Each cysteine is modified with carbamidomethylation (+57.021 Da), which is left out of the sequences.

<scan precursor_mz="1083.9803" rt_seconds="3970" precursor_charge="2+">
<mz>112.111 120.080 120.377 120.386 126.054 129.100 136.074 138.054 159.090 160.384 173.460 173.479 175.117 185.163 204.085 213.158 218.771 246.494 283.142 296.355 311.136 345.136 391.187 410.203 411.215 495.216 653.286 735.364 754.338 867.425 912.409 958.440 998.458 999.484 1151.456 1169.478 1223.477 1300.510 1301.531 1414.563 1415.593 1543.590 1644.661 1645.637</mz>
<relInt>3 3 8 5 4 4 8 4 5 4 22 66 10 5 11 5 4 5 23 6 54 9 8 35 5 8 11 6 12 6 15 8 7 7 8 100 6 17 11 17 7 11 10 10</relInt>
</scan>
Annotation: y4 = 495.216; y6 = 653.286; y7 = 754.338; y9 = 912.409; y11 = 1169.478; y12 = 1300.510; y13 = 1414.563; y14 = 1543.590; y15 = 1644.661; b2 = 311.136; b3 = 410.203; b7 = 867.425; b8 = 998.458; y1-18 = 129.100; y11-18 = 1151.456; b6-18 = 735.364; a2 = 283.142; int. VI-28 = 185.163; int. VI = 213.158; int. TEN = 345.136; imm. F = 120.080; imm. Y = 136.074
Rank 1: FYVITENMPCGTTGTTCSK (99%)
Precursor mass error: +1.3 ppm
Share of listed intensity explained: 63%
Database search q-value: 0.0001
Precursor neutral mass: 2165.946 Da
Order not shown by the fragments: F1-Y2, P9-C10, G11-T12, G14-T15, T16-K19

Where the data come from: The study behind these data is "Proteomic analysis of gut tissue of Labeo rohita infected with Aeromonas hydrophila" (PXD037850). The sample is from Labeo rohita. Conditions of this sample: material: intestine tissue; treatment: vehicle (PBS injection); time: 48 hours post infection. Proteins were subjected to digestion with trypsin. The peptide ions were fragmented by HCD; the mass spectrometer was Orbitrap Fusion.